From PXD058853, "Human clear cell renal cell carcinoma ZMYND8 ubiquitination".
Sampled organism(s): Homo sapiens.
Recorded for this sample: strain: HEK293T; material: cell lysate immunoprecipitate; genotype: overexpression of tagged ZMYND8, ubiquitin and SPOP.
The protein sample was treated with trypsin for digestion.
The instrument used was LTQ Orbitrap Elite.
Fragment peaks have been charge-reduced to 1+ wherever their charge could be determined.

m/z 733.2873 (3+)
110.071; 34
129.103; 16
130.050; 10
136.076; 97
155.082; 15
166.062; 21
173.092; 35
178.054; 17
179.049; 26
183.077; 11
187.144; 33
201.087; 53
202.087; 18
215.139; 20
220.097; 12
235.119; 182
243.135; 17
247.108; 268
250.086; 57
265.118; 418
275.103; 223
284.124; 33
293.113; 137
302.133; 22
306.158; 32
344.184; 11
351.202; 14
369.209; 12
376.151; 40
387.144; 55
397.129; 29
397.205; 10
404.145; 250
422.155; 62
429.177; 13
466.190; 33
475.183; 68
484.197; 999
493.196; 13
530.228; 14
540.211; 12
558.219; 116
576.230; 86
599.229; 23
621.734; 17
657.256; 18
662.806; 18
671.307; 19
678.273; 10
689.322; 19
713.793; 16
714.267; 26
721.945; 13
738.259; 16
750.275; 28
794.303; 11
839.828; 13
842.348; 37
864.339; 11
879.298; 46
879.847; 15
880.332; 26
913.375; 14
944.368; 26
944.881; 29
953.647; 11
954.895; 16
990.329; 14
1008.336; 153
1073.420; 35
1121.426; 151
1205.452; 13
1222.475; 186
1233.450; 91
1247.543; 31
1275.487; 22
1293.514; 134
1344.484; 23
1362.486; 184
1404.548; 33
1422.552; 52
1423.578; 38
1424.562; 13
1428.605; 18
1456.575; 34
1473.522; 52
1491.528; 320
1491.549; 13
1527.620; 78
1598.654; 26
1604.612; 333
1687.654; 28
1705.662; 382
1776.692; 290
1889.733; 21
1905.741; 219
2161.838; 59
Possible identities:
1. EYEATLEEC(cam)C(cam)AKDDPHAC(cam) (firm)
Formula: C88H132N24O36S3
Calculated mass: 2196.8398 Da
Precursor error: +0.1 ppm
Cleavages seen: 15 of 17
Cleavage: one end was not made by the enzyme
Fragment annotation: 110.071 [immonium H] | 136.076 [immonium Y] | 155.082 [int. AT-H2O] | 173.092 [int. AT] | 179.049 [y1] | 183.077 [int. EA-H2O] | 187.144 [int. TL-CO] | 201.087 [int. EA] | 215.139 [int. TL] | 235.119 [int. PH] | 243.135 [int. LE] | 250.086 [y2] | 265.118 [a2] | 275.103 [b2-H2O] | 284.124 [int. EAT-H2O] | 293.113 [b2] | 302.133 [int. EAT] | 306.158 [int. PHA] | 344.184 [int. TLE] | 387.144 [y3] | 404.145 [b3-H2O] | 422.155 [b3] | 466.190 [y4-H2O] | 475.183 [b4-H2O] | 484.197 [y4] | 493.196 [b4] | 576.230 [b5-H2O] | 599.229 [y5] | 689.322 [b6-H2O] | 794.303 [y13-NH3^2+] | 842.348 [y7] | 879.847 [y15-H2O^2+] | 880.332 [y15-NH3^2+] | 913.375 [y8] | 944.368 [y16-H2O^2+] | 1073.420 [y9] | 1233.450 [y10] | 1344.484 [y11-H2O] | 1362.486 [y11] | 1473.522 [y12-H2O] | 1491.528 [y12] | 1604.612 [y13] | 1687.654 [y14-H2O] | 1705.662 [y14] | 1776.692 [y15] | 1905.741 [y16]